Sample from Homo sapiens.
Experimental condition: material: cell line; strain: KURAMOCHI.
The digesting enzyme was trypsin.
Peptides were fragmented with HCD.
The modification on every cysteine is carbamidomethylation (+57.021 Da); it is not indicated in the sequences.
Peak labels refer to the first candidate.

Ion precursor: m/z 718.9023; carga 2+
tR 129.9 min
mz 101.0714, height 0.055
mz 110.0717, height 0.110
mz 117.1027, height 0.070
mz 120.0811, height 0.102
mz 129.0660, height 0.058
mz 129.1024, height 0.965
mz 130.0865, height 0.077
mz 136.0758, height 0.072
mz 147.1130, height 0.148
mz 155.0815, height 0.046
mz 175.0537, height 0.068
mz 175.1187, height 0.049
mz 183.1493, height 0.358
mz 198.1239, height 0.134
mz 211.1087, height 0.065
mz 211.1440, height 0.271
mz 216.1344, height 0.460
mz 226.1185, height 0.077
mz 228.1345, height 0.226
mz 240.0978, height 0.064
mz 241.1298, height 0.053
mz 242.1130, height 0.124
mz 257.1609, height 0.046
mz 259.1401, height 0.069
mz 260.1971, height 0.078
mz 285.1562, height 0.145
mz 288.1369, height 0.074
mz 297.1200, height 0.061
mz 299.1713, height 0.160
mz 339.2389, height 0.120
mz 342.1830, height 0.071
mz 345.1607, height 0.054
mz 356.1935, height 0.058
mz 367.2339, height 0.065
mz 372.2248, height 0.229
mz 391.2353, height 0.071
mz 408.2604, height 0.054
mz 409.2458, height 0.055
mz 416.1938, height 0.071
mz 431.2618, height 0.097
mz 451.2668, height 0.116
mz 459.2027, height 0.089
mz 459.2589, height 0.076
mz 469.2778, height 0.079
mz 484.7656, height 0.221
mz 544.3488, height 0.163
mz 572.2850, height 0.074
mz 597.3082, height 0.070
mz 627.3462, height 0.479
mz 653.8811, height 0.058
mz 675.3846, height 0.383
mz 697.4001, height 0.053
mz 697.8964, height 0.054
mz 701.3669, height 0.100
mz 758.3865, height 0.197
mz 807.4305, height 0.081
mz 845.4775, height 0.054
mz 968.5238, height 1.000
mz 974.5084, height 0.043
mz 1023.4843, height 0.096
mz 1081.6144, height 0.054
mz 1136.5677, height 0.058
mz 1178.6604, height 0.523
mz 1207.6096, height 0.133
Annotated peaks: y1 +K = 147.1130 | y3 +PQ = 372.2248 | y4 +S = 459.2589 | y6 +PA = 627.3462 | y7 +M = 758.3865 | y9 +PI = 968.5238 | y9^2+ = 484.7656 | y10 +I = 1081.6144 | y11 +P = 1178.6604 | y12^2+ +K = 653.8811 | b2 +[Carbamyl]-SK = 259.1401 | b3 +P = 356.1935 | b4 +I = 469.2778 | y1-18 = 129.1024 | y1-17 = 130.0865 | y2-18 = 257.1609 | b2-18 = 241.1298 | b2-17 = 242.1130 | b4-18 = 451.2668 | int. KPI = 339.2389 | int. PIM = 342.1830 | int. PIMPAS = 597.3082 | Q immonium = 101.0714
Top candidate: [Carbamyl]-SKPIPIMPASPQK
ID confidence: very high
Elemental formula: C64H109N17O18S; Precursor error: +3.0 ppm; Bonds covered: 9 of 12; Protein match: Dynamin-1-like protein (DNM1L, O00429); Residues: 607-619; Taxon: Homo sapiens; Observed mass: 1435.790 Da; Residues whose order the peaks leave open: P5-I6, P8-A9, P11-Q12